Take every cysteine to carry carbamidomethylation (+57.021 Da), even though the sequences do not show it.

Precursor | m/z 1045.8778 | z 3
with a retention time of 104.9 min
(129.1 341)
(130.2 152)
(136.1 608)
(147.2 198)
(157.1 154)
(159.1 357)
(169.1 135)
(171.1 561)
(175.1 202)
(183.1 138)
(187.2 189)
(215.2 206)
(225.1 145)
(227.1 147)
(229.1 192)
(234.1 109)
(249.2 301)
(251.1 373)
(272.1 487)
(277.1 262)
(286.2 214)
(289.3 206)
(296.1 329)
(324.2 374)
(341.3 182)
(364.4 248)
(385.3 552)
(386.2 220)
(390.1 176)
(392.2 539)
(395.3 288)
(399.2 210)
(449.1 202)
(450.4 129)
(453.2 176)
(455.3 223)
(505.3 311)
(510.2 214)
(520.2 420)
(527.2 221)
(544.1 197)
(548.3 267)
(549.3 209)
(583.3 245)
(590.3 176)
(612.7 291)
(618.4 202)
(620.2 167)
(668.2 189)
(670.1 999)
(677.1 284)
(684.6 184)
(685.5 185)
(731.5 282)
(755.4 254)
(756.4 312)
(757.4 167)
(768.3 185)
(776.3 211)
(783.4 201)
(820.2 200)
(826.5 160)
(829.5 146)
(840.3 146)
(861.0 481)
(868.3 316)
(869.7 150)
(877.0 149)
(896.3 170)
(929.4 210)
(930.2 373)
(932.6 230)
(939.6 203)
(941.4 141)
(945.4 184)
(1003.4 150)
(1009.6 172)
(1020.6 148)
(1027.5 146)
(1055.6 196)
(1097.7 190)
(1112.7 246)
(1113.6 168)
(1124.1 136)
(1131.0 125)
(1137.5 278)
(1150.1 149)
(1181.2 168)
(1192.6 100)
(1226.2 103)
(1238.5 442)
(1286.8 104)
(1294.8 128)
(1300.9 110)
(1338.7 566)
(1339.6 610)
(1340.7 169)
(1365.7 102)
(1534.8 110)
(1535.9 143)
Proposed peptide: LGVDYLDLYLIHWPVPENNKFVDTFK, firm
PTMs: none
Elemental formula: C151H219N33O40
Mass error: -0.0 ppm
Cleavages seen: 13 of 25
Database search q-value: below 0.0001
From protein: Aldo-keto reductase MSMEG_2408/MSMEI_2347 (MSMEG_2408, A0QV10)
Protein's organism: Mycolicibacterium smegmatis
Order taken from the database: L1-G2, V3-D4, D7-L8, Y9-H12, P14-V15, P16-E17, N18-K20, F21-V22, T24-F25
Ions assigned: [(147.2, "y1 +K"), (395.3, "y3 +TF"), (510.2, "y4 +D"), (756.4, "y6 +FV"), (1112.7, "y9 +NNK"), (1338.7, "y11 +PE"), (670.1, "y11++"), (1534.8, "y13 +PV"), (861.0, "y14++ +W"), (1124.1, "y18++"), (1238.5, "y20++ +DL"), (1294.8, "y21++ +L"), (171.1, "b2 +LG"), (385.3, "b4 +VD"), (548.3, "b5 +Y"), (129.1, "y1-H2O"), (277.1, "y2-NH3"), (136.1, "immonium Y"), (159.1, "immonium W"), (757.4, "y6 13C"), (1113.6, "y9 13C")]

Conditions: Biological source: Mycolicibacterium smegmatis. Recorded for this sample: material: whole cells; medium: Middlebrook 7H9; time: mid-exponential phase (OD600 0.8); genotype: nagA deletion mutant. The sample was digested using trypsin. Spectrometer: Orbitrap Fusion. Fragment tolerance: 0.5 m/z.